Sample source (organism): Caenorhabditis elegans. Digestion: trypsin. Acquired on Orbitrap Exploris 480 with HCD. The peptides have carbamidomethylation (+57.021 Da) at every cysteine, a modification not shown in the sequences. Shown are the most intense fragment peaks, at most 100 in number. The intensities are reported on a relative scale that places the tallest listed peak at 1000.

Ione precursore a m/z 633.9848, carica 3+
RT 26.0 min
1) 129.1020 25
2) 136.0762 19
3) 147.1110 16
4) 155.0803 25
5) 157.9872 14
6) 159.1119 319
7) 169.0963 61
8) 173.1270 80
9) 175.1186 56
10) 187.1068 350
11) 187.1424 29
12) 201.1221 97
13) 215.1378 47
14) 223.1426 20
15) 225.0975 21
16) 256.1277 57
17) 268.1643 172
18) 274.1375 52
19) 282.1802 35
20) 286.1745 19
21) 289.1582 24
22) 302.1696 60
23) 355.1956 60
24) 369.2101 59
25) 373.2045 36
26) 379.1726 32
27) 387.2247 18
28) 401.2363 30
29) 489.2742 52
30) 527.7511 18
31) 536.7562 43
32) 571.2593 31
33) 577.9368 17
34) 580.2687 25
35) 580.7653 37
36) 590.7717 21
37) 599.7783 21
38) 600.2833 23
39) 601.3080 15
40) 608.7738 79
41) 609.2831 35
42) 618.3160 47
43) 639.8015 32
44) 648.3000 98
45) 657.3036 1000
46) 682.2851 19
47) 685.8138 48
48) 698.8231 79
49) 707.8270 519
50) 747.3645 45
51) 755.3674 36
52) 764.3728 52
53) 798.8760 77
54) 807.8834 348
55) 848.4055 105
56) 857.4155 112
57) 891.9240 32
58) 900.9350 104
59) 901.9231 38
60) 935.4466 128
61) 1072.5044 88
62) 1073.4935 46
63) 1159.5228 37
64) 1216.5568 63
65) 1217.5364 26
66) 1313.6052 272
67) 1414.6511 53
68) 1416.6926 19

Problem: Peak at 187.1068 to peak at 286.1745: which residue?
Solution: Difference 99.0677, in line with valine (V) (residue mass 99.0684).

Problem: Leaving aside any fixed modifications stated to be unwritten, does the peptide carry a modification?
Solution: Negative.

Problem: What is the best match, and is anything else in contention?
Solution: VSVSITPGSHSTEESINR
Match confidence: high, 99%

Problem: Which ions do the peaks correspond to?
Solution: int(PG) (155.08), a2 (159.11), b2-H2O (169.10), int(SI-CO) (173.13), y1 (175.12), b2 (187.11), int(IT-CO) (187.14), int(SI) (201.12), int(IT) (215.14), int(SH) (225.10), int(TPG) (256.13), b3-H2O (268.16), int(SVS) (274.14), b3 (286.17), y2 (289.16), int(SIT) (302.17), b4-H2O (355.20), int(ITPG) (369.21), b4 (373.20), int(PGSH) (379.17), int(SVSI) (387.22), int(VSIT) (401.24), y4 (489.27), y9-H2O²⁺ (527.75), y9²⁺ (536.76), y10-H2O²⁺ (571.26), y10²⁺ (580.27), y11-H2O²⁺ (599.78), y11-H2O²⁺ M+1 (600.28), y11²⁺ (608.77), y5 (618.32), y12-H2O²⁺ (648.30), y12²⁺ (657.30), y13-H2O²⁺ (698.82), y13²⁺ (707.83), y6 (747.36), y14-H2O²⁺ (755.37), y14²⁺ (764.37), y15-H2O²⁺ (798.88), y15²⁺ (807.88), y7 (848.41), y16²⁺ (857.42), y17-H2O²⁺ (891.92), y17²⁺ (900.94), y8 (935.45), y9 (1072.50), y10 (1159.52), y11 (1216.56), y12 (1313.61), y13 (1414.65)

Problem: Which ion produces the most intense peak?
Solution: For m/z 657.3036, the assignment is y12²⁺: the last 12 residues (PGSHSTEESINR), charge 2+.

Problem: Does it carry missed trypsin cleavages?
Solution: Zero.

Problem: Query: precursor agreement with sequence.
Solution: The mass error is -0.4 ppm, as the calculated m/z is 633.9851.